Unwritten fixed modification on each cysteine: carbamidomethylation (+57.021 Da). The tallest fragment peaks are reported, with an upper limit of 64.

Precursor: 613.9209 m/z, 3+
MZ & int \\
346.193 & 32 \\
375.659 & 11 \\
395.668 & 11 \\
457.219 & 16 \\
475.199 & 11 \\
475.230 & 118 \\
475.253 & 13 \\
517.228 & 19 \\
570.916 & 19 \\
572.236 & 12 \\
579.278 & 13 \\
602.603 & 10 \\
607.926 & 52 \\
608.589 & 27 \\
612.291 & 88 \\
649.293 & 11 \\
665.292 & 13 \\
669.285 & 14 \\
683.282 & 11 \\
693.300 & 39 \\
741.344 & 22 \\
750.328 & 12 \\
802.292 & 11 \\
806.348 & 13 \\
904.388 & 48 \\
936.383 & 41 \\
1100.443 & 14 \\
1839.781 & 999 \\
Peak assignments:
- 346.19: y4
- 475.23: y5
- 612.29: y6
- 741.34: y7
- 904.39: y8
- 517.23: y9^2+
- 570.92: y15^3+
- 693.30: b5
- 750.33: b6
- 375.66: b6^2+
- 936.38: b8
- 683.28: b11^2+
- 457.22: y5-H2O
- 665.29: a5
- 607.93: precursor-H2O^3+
- 1839.78: precursor
Candidates:
1. ERDYEGGEYEHEGGGR: high, 90%
Molecular formula: C75H106N24O31; Bonds covered: 9 of 15; Observed mass: 1838.741 Da

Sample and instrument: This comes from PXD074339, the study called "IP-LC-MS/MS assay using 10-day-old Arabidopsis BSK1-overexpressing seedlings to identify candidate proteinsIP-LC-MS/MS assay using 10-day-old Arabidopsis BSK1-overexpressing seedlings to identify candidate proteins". Taxonomy: Arabidopsis thaliana. Conditions of this sample: material: seedlings; time: 10 days; extract: anti-GFP immunoprecipitation. The digest was prepared with trypsin. Spectra from timsTOF Pro, fragmentation method CID.